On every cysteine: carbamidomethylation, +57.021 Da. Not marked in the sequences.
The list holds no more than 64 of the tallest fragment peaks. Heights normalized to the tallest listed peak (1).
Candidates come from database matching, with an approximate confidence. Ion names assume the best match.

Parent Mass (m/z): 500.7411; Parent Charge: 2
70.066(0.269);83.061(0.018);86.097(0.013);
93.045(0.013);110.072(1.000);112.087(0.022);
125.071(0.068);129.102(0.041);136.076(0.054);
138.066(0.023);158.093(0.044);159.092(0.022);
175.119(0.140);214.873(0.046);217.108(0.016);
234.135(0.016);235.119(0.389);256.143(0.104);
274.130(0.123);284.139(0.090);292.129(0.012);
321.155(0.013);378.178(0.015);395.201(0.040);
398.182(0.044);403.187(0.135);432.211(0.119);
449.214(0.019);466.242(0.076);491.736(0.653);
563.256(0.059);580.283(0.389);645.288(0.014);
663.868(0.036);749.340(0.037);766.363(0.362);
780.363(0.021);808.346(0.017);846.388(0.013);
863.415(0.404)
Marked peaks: 70.066 imm P, 110.072 imm H, 112.087 imm R-NH3, 136.076 imm Y, 158.093 y(1)-NH3, 159.092 imm W, 175.119 y(1), 217.108 b(2)-H2O, 235.119 b(2), 256.143 internal PW-CO, 284.139 internal PW, 292.129 internal AGY, 321.155 y(2)-NH3, 378.178 y(3)-NH3, 395.201 y(3), 398.182 internal PWN, 403.187 b(3)-H2O, 432.211 y(7)++, 449.214 y(4)-NH3, 466.242 y(4), 491.736 parent-H2O++, 563.256 y(5)-NH3, 580.283 y(5), 645.288 b(6)-H2O, 749.340 y(6)-NH3, 766.363 y(6), 808.346 b(7)-H2O, 846.388 y(7)-NH3, 863.415 y(7)
Plausible peptides:
1. HPWNAGYR (very strong)
Modified residues: none
Elemental formula: C46H61N15O11
Monoisotopic mass: 999.4675 Da

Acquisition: Organism of origin: Dreissena polymorpha. Enzyme: trypsin. The instrument was Q Exactive HF.